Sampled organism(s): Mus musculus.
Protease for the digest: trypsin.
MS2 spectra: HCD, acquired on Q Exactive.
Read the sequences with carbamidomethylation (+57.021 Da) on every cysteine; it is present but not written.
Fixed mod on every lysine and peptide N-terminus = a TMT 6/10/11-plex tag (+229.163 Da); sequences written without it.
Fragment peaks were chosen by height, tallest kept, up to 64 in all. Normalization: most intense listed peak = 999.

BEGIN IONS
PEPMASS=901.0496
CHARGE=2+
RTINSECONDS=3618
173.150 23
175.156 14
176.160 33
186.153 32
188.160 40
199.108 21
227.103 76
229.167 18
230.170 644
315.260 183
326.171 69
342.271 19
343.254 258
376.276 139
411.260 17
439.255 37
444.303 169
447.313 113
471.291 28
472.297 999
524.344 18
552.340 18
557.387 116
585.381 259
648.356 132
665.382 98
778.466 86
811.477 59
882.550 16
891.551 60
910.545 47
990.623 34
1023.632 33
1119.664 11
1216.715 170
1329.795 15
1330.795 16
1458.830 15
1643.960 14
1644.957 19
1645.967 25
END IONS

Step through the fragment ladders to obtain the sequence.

The 2+ precursor ion, m/z 901.0496, has neutral mass 1800.085 Da.

y fragments, read from the C-terminus, starting with one water and one proton (19.018):
y1 376.276: +357.258 = K(+229.16)
y2 447.313: +71.037 = A
y? 665.382: +218.069 = possibly A + M(+15.99), or M + S
y? 778.466: +113.084 = L/I
y? 891.551: +113.085 = L/I
y? 990.623: +99.072 = V
y? 1119.664: +129.041 = E
y? 1216.715: +97.051 = P
y? 1329.795: +113.080 = L/I
y? 1458.830: +129.035 = E
Gap from the last y ion to MH+: 342.26 = L/I with the terminal +229.16

Series: b; read from: N-terminus; start: a proton (1.007):
b1 343.254: +342.247 = L/I with the terminal +229.16
b2 472.297: +129.043 = E
b3 585.381: +113.084 = L/I
b5 811.477: +226.096 = possibly E + P
b6 910.545: +99.068 = V
b7 1023.632: +113.087 = L/I

These steps get as far as LELPEVLL[218.069]AK, leaving the gaps open. L = Leu or Ile.

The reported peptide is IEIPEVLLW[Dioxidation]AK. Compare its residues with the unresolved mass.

The gap of 218.069 is W[Dioxidation], calculated 218.069.
Peptide mass: 1800.080 Da (calculated).

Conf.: strong, 90%
Fragment assignments:
y1: 376.28
y2: 447.31
y3: 665.38
y4: 778.47
y5: 891.55
y6: 990.62
y7: 1119.66
y8: 1216.72
y9: 1329.80
y10: 1458.83
b1: 343.25
b2: 472.30
b3: 585.38
b5: 811.48
b6: 910.55
b7: 1023.63
y3-NH3: 648.36
a1: 315.26
a2: 444.30
a3: 557.39
a6: 882.55
internal PE-CO: 199.11
internal PE: 227.10
internal PEV: 326.17
internal IPEV: 439.26
internal PEVLL: 552.34
whole tag: 230.17
y9 iso1: 1330.80